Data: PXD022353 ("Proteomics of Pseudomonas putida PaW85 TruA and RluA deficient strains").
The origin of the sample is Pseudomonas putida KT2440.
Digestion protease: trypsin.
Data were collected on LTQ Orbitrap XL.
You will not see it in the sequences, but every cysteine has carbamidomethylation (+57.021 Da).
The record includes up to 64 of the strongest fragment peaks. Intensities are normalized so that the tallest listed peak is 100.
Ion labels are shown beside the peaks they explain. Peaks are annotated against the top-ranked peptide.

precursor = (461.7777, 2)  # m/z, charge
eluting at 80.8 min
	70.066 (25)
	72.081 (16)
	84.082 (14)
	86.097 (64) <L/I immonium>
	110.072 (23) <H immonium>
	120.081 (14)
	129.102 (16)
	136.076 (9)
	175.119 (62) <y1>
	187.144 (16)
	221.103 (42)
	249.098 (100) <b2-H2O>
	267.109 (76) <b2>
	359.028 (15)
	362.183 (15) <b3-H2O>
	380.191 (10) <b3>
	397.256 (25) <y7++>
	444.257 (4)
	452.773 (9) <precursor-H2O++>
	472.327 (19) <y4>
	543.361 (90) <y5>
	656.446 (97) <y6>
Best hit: EHLAALIR [secure]
Precursor error: +1.4 ppm
Intensity explained: 77%
Bond coverage: 5 of 7
From protein: 8-amino-7-oxononanoate synthase (bioF, Q88QX1)
Residues: 291-298
Species: Pseudomonas putida
Measured neutral mass: 921.541 Da
Residues whose order the peaks leave open: A5-I7